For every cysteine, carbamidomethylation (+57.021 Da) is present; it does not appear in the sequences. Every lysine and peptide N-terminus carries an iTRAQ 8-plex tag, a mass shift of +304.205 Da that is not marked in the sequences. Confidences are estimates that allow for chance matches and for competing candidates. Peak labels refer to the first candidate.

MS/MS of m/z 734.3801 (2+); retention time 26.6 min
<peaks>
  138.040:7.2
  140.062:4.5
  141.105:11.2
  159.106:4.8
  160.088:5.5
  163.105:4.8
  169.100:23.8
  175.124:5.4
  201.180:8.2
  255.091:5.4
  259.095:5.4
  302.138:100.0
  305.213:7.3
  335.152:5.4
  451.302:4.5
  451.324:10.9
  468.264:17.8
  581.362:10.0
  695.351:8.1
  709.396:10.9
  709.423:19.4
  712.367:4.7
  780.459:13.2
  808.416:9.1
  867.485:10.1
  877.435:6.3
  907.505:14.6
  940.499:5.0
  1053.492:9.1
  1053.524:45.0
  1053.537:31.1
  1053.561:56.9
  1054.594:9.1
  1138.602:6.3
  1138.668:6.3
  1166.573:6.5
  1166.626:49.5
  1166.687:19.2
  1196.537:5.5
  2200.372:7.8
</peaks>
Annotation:
| m/z | ion |
|---|---|
| 302.138 | y3 +PAD |
| 581.362 | b2 +YL |
| 709.423 | b3 +Q |
| 780.459 | b4 +A |
| 867.485 | b5 +S |
| 1053.561 | b7 +AD |
| 1166.626 | b8 +I |
| 169.100 | int PA |
| 305.213 | intact tag |
Top hit: YLQASADIPAD
Confidence: 99%
Alternatives: nothing close
Molecular formula: C58[13C]7H102N15[15N]O22
Calculated monoisotopic mass: 1466.7560 Da
Precursor mass error: -7.0 ppm
Intensity explained: 49%
Bonds covered: 6 of 10
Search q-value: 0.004
Observed mass: 1466.746 Da
Specificity: one end was not made by the enzyme
Residues the ladder does not order: Y1-L2, A6-D7, P9-D11

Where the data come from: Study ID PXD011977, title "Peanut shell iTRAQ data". The biological source of the sample is Arachis hypogaea. Experimental condition: run type: fraction series; material: shell; extract: high-pH reversed-phase peptide fraction; itraq channels: mixed treatment conditions. Digestion enzyme: trypsin. The instrument in this experiment was TripleTOF 5600.